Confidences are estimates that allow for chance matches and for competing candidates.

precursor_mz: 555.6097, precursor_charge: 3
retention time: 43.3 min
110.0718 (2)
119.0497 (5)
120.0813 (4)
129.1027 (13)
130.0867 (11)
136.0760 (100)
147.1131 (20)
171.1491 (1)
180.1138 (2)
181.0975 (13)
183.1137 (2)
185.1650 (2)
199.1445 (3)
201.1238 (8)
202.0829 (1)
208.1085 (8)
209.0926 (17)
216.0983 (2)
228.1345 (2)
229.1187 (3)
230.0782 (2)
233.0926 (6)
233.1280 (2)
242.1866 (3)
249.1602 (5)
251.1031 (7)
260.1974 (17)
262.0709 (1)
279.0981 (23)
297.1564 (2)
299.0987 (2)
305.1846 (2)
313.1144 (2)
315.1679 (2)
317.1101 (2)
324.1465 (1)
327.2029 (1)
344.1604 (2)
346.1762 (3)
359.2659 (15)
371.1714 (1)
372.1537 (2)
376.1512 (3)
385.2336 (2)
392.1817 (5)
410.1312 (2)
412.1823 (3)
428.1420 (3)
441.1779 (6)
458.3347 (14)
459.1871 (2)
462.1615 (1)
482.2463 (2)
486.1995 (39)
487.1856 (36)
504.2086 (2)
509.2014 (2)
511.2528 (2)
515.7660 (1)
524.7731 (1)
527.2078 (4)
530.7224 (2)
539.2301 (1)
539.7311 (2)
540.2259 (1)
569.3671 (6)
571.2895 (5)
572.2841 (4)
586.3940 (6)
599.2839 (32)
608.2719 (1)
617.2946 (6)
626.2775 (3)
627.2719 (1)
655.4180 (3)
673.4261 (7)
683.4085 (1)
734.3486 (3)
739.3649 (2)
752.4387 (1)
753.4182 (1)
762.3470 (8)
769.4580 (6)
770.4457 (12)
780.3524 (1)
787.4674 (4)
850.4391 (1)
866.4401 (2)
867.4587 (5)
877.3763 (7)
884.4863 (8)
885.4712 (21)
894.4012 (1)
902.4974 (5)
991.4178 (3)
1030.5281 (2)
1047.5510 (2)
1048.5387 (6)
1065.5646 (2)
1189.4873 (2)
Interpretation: (-17.03)-QPYDLYDNSQVVLK - 0.99
PTMs: cyclisation to pyroglutamate on the N-terminus | Calculated monoisotopic mass: 1663.8094 Da | Mass error: -1.2 ppm | Explained intensity: 66% | Cleavages seen: 12 of 13 | Residues the ladder does not order: Q1-P2
Peak assignments:
129.1027 y1-H2O
130.0867 y1-NH3
136.0760 imm. Y
147.1131 y1
171.1491 int. VV-CO
181.0975 a2
199.1445 int. VV
201.1238 int. DL-CO
202.0829 int. NS
209.0926 b2
216.0983 int. SQ
228.1345 int. QV
229.1187 int. DL
230.0782 int. DN
242.1866 y2-H2O
251.1031 int. YD-CO
260.1974 y2
279.0981 int. YD
297.1564 int. SQV-H2O
299.0987 int. DNS-H2O
315.1679 int. SQV
317.1101 int. DNS
327.2029 int. QVV
344.1604 a3
359.2659 y3
372.1537 b3
376.1512 int. PYD
385.2336 y7-H2O^2
392.1817 int. YDL
458.3347 y4
459.1871 a4
487.1856 b4
524.7731 y9-NH3^2
569.3671 y5-NH3
586.3940 y5
655.4180 y6-H2O
673.4261 y6
769.4580 y7-H2O
770.4457 y7-NH3
787.4674 y7
884.4863 y8-H2O
885.4712 y8-NH3
902.4974 y8
1047.5510 y9-H2O
1048.5387 y9-NH3
1065.5646 y9
1189.4873 b10-H2O

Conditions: Species: Homo sapiens. The proteins underwent trypsin digestion. Acquired with HCD fragmentation.